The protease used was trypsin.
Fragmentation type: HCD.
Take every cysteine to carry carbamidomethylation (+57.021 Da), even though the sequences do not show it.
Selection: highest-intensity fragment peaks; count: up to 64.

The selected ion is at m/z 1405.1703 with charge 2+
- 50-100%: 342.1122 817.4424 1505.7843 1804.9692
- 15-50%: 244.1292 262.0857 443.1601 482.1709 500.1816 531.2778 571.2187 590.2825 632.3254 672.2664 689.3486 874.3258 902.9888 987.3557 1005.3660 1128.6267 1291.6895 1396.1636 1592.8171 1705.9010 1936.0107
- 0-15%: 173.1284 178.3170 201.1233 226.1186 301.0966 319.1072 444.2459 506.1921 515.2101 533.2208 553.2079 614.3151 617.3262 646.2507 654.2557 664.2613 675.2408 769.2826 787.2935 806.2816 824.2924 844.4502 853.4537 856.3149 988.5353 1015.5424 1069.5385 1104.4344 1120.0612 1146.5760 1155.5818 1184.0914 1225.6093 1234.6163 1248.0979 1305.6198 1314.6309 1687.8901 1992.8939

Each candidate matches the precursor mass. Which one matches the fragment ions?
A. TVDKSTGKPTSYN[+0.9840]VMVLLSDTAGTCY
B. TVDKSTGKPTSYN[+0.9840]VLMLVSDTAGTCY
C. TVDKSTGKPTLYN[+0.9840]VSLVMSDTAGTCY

Pick C, TVDKSTGKPTLYN[+0.9840]VSLVMSDTAGTCY.

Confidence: 0.95
Fragment ions: 173.1284 (a2); 201.1233 (b2); 244.1292 (internal DK); 262.0857 (internal TC); 301.0966 (internal GTC-H2O); 319.1072 (internal GTC); 342.1122 (y2); 443.1601 (y3); 444.2459 (b4); 482.1709 (y4-H2O); 500.1816 (y4); 531.2778 (b5); 553.2079 (y5-H2O); 571.2187 (y5); 590.2825 (internal PTLYN[+0.9840]); 614.3151 (b6-H2O); 632.3254 (b6); 654.2557 (y6-H2O); 672.2664 (y6); 689.3486 (b7); 769.2826 (y7-H2O); 787.2935 (y7); 817.4424 (b8); 844.4502 (b16-H2O++); 853.4537 (b16++); 856.3149 (y8-H2O); 874.3258 (y8); 902.9888 (b17++); 987.3557 (y9-H2O); 1005.3660 (y9); 1015.5424 (b10); 1069.5385 (b20++); 1104.4344 (y10); 1120.0612 (b21++); 1128.6267 (b11); 1146.5760 (b22-H2O++); 1155.5818 (b22++); 1184.0914 (b23++); 1225.6093 (b24-H2O++); 1234.6163 (b24++); 1291.6895 (b12); 1305.6198 (b25-H2O++); 1314.6309 (b25++); 1396.1636 (prec-H2O++); 1505.7843 (b14); 1592.8171 (b15); 1687.8901 (b16-H2O); 1705.9010 (b16); 1804.9692 (b17); 1936.0107 (b18); 1992.8939 (y18)